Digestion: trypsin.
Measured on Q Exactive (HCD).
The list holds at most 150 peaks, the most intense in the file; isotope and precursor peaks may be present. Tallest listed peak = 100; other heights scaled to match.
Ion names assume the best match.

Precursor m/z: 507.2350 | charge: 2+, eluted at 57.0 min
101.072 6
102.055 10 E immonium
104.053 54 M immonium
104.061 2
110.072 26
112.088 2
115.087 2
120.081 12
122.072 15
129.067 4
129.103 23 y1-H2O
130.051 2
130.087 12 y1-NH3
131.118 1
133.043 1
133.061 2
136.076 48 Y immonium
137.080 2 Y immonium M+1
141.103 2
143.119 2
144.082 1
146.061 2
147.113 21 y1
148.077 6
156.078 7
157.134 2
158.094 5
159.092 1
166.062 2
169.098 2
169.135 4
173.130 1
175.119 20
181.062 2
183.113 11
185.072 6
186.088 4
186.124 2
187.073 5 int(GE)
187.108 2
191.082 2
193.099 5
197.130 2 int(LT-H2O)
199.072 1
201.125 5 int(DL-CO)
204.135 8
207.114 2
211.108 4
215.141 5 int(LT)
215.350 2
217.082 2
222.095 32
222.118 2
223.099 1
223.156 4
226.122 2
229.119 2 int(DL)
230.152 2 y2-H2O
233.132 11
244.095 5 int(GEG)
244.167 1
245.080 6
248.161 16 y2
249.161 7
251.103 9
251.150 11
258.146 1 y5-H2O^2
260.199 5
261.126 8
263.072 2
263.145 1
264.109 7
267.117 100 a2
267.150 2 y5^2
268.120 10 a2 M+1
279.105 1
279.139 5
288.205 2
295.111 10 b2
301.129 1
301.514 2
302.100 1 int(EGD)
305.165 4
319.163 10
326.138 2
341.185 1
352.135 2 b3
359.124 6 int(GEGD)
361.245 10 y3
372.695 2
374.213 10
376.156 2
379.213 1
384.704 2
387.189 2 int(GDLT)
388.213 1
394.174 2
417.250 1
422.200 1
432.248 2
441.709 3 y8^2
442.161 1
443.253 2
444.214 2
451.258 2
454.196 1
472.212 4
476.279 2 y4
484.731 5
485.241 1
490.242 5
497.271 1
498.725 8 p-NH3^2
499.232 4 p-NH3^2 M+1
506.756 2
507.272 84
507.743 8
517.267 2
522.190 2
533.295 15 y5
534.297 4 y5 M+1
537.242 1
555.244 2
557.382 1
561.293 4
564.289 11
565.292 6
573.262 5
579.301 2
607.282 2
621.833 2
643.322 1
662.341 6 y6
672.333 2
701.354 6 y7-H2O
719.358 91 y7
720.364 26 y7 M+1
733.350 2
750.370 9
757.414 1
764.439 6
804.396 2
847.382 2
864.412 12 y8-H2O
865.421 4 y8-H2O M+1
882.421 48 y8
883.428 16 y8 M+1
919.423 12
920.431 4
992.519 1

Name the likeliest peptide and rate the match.
MYGEGDLTK, 99%

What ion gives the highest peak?
m/z 267.117 corresponds to a2, i.e. the first 2 residues (MY), charge 1+, minus CO.

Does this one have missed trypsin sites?
None were missed.